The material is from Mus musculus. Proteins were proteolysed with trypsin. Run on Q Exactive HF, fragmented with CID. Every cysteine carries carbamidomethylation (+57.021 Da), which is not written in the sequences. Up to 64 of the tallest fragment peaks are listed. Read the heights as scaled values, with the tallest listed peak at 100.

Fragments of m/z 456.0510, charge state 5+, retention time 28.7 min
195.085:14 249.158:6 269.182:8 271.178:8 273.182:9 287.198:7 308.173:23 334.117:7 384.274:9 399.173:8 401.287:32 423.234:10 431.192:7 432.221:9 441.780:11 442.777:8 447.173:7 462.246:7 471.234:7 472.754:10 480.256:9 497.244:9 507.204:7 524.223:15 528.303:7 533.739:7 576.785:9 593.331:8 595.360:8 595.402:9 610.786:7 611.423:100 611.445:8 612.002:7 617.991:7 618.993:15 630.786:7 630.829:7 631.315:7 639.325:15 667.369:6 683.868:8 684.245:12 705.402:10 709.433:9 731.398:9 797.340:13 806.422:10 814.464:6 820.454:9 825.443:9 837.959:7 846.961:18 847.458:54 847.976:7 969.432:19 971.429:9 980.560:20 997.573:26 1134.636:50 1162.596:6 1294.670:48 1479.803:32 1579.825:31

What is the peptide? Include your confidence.
LYIGHLTALCHDRDPLILR - 0.99

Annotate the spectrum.
195.09 -> int GH | 249.16 -> a2 | 271.18 -> y2-17 | 308.17 -> int IGH | 401.29 -> y3 | 423.23 -> int HLTA | 432.22 -> y10^3 | 441.78 -> y7^2 | 471.23 -> int YIGH | 524.22 -> int HDRD | 611.42 -> y5 | 639.33 -> y10-17^2 | 667.37 -> y17^3 | 709.43 -> y6-17 | 731.40 -> y12-17^2 | 837.96 -> y14-18^2 | 846.96 -> y14^2 | 980.56 -> y8-17 | 997.57 -> y8 | 1134.64 -> y9 | 1294.67 -> y10 | 1579.83 -> y13

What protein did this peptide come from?
ELKS/Rab6-interacting/CAST family member 1 (Erc1, Q99MI1), residues 1029 to 1047.

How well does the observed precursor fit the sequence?
The computed m/z is 456.0525; the error is therefore -3.2 ppm.

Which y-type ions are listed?
y3, y5, y7, y8, y9, y10, y13, y14 and y17.